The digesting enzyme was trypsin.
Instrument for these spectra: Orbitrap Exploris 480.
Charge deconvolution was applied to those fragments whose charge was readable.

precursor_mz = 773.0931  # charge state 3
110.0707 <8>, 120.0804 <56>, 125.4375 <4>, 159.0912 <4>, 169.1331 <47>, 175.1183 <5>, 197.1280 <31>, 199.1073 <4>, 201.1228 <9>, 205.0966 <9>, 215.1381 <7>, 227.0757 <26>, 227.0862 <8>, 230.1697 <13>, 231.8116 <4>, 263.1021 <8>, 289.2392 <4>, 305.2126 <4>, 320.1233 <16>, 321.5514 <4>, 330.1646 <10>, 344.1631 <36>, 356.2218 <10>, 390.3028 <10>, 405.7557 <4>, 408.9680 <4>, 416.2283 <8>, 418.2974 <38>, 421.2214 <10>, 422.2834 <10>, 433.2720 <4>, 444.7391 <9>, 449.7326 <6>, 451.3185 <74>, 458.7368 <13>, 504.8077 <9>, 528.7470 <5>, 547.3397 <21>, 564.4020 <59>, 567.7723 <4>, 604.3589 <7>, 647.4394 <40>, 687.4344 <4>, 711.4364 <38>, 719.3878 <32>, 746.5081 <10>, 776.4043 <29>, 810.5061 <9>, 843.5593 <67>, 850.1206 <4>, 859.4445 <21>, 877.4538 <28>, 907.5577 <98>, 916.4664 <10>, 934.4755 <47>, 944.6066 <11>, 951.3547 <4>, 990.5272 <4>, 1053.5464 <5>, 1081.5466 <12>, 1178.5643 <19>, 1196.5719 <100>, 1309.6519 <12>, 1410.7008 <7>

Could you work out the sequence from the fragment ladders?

Precursor m/z 773.0931 at 3+ works out to 2316.257 Da neutral mass.

y series, reading in from the C-terminus, initial value water plus a proton (19.018):
y1 451.3185: +432.3007 = K(+304.21)
y2 564.4020: +113.0835 = L/I
y3 711.4364: +147.0344 = M(+15.99)
y4 810.5061: +99.0697 = V
y5 907.5577: +97.0516 = P
Spacing between the final y ion and MH+: 1409.71 = an unread stretch

Reading the b ions from the N-terminus, with a proton (1.007) as the start:
b1 418.2974: +417.2901 = L/I with the terminal +304.21
b2 547.3397: +129.0423 = E
b3 604.3589: +57.0192 = G
b4 719.3878: +115.0289 = D
b5 776.4043: +57.0165 = G
b6 877.4538: +101.0495 = T
b7 934.4755: +57.0217 = G
b8 1081.5466: +147.0711 = F
b9 1196.5719: +115.0253 = D
b10 1309.6519: +113.0800 = L/I
b11 1410.7008: +101.0489 = T

Sequence matched: (+304.21)-IEGDGTGFDITPVM(+15.99)IK(+304.21) (theoretical mass 2316.253 Da). The masses do not tell L from I, so that choice is not read from the ladders.

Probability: 0.99
Annotation:
* 120.0804 = immonium F
* 169.1331 = int PV-CO
* 197.1280 = int PV
* 199.1073 = int TP
* 205.0966 = int GF
* 215.1381 = int IT
* 263.1021 = int FD
* 305.2126 = whole tag
* 320.1233 = int GFD
* 330.1646 = int DIT
* 344.1631 = int PVM(+15.99)
* 356.2218 = y3²⁺
* 390.3028 = a1
* 405.7557 = y4²⁺
* 418.2974 = b1
* 451.3185 = y1
* 504.8077 = y6²⁺
* 547.3397 = b2
* 564.4020 = y2
* 604.3589 = b3
* 647.4394 = y3-CH4SO
* 711.4364 = y3
* 719.3878 = b4
* 746.5081 = y4-CH4SO
* 776.4043 = b5
* 810.5061 = y4
* 843.5593 = y5-CH4SO
* 859.4445 = b6-H2O
* 877.4538 = b6
* 907.5577 = y5
* 916.4664 = b7-H2O
* 934.4755 = b7
* 944.6066 = y6-CH4SO
* 1053.5464 = a8
* 1081.5466 = b8
* 1178.5643 = b9-H2O
* 1196.5719 = b9
* 1309.6519 = b10
* 1410.7008 = b11